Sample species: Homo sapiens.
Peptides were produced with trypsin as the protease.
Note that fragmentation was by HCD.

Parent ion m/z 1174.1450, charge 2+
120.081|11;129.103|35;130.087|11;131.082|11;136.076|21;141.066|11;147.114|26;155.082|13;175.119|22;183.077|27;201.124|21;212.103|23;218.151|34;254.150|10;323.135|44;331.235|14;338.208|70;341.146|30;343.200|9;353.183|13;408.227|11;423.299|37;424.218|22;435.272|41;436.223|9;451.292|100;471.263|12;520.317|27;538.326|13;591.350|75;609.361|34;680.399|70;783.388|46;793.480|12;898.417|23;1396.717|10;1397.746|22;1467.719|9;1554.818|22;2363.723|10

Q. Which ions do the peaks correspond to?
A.
147.11 → y_1 +K
218.15 → y_2 +A
331.24 → y_3 +I
783.39 → y_7
898.42 → y_8 +D
1396.72 → y_13
1554.82 → y_15 +SA
338.21 → b_3 +(pyro)-QLL
451.29 → b_4 +L
538.33 → b_5 +S
609.36 → b_6 +A
680.40 → b_7 +A
793.48 → b_8 +L
129.10 → y_1-H2O
130.09 → y_1-NH3
201.12 → y_2-NH3
520.32 → b_5-H2O
591.35 → b_6-H2O
423.30 → a_4
343.20 → int LSAA
136.08 → imm. Y

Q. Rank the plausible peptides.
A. (pyro)-QLLLSAALSAGKVTIDSSYDIAK [secure]

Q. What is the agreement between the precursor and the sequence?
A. With a calculated m/z of 1174.1414, the error comes to +3.1 ppm.